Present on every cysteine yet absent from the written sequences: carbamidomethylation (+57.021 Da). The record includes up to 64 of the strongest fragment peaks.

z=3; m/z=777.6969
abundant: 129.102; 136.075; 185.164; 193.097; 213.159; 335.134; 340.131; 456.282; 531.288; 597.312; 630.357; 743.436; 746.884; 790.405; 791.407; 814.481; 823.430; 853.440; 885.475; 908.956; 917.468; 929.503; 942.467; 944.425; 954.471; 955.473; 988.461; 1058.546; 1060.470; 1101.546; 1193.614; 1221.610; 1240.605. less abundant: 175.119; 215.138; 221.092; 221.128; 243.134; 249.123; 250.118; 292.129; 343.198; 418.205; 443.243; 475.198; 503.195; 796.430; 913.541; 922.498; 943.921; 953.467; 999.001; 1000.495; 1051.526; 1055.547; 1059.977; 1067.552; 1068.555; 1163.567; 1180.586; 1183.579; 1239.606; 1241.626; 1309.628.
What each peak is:
885.475,y8
443.243,y8++
1000.495,y9 +D
1163.567,y10 +Y
943.921,y17++
1059.977,y19++ +TM
213.159,b2 +VL
129.102,y1-H2O
185.164,a2
136.075,imm Y
944.425,y17++ iso1
1060.470,y19++ iso1
Top candidate: VLTMSDSDGYVYDPAGIDREK - high
Mods: none
Calculated monoisotopic mass: 2330.0736 Da
Precursor mass error: -2.0 ppm
Neutral mass: 2330.069 Da

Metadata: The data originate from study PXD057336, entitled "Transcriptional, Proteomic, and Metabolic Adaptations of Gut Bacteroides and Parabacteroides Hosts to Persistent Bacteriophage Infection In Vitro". The sample was digested using trypsin. Mass spectrometer: Orbitrap Exploris 480. Fragmentation method: HCD.